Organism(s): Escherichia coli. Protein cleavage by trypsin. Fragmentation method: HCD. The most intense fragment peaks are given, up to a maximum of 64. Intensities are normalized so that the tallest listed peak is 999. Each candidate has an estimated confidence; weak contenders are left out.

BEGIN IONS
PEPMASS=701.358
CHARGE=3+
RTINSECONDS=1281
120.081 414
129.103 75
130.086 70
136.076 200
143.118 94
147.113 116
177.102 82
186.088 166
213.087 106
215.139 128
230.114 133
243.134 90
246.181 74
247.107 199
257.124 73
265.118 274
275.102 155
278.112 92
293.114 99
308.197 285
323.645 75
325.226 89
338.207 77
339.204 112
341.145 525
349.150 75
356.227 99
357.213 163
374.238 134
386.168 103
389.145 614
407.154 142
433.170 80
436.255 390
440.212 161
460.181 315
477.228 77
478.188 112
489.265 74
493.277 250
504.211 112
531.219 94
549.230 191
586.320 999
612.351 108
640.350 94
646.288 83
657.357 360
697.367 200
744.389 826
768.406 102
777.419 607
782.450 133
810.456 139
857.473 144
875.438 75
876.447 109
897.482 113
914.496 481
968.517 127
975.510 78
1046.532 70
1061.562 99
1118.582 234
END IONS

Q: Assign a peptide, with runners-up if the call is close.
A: EYNAAPPLQGFGISAPDQVK (prob. 99%)

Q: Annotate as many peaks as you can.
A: {"y5": 586.320, "y7": 744.389, "b3-H2O": 389.145, "y15(2+)": 777.419, "internal PDQ": 341.145, "y9": 914.496, "Imm-F": 120.081, "internal PPLQ": 436.255, "y6": 657.357, "b4-H2O": 460.181, "internal PPL": 308.197, "a2": 265.118, "internal PPLQG": 493.277, "y11": 1118.582, "Imm-Y": 136.076, "b5": 549.230, "internal NA": 186.088, "y3-NH3": 357.213, "internal PDQV": 440.212, "b2-H2O": 275.102, "y8": 857.473, "b3": 407.154, "y3": 374.238, "y1": 147.113, "b4": 478.188, "internal PLQ": 339.204, "internal PD": 213.087, "y15-H2O(2+)": 768.406, "y3-H2O": 356.227, "y10": 1061.562, "b2": 293.114, "b5-H2O": 531.219, "internal YN": 278.112, "b6": 646.288, "internal YNA": 349.150, "y1-H2O": 129.103, "y4": 489.265, "y2": 246.181, "internal NAA": 257.124, "y1-NH3": 130.086}

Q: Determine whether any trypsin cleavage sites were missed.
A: None.

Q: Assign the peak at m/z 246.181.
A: You are looking at y2 at m/z 246.181, which corresponds to the last 2 residues (VK), charge 1+.